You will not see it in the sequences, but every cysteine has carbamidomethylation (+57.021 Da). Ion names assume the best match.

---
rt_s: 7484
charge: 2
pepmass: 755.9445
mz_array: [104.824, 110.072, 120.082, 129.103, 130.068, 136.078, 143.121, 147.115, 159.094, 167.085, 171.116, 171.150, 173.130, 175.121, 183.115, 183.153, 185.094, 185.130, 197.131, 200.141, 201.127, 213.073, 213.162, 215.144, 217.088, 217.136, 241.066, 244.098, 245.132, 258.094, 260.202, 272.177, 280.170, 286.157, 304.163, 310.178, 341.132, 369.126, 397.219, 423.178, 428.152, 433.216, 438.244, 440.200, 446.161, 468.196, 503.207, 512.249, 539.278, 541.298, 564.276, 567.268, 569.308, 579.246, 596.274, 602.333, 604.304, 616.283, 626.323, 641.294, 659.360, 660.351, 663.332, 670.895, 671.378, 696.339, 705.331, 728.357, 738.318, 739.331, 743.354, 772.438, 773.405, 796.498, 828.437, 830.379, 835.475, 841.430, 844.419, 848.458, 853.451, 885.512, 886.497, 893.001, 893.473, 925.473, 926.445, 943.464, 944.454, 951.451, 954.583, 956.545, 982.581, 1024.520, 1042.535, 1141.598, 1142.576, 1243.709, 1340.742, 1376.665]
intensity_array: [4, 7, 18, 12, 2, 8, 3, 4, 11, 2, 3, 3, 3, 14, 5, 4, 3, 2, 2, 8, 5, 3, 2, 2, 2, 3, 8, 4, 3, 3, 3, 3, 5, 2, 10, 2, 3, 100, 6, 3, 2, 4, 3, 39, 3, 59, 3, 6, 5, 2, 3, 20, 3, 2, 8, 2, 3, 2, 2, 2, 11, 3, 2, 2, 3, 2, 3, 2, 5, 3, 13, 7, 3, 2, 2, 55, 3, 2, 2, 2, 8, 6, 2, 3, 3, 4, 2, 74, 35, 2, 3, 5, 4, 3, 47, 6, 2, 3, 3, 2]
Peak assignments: 175.121 y1, 602.333 y6, 659.360 y7, 772.438 y8, 885.512 y9, 956.545 y10, 1243.709 y13, 1340.742 y14, 670.895 y14(2+), 171.116 b2, 286.157 y3-NH3, 143.121 a2
Candidates, best first:
1. VAPSLSALIGEAVGAR | uncertain
Observed mass: 1509.874 Da

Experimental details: The sample analysed here came from Homo sapiens. Sample conditions: strain: HK-2; material: cells. Digestion protease: trypsin. Run on Q Exactive, fragmented with HCD.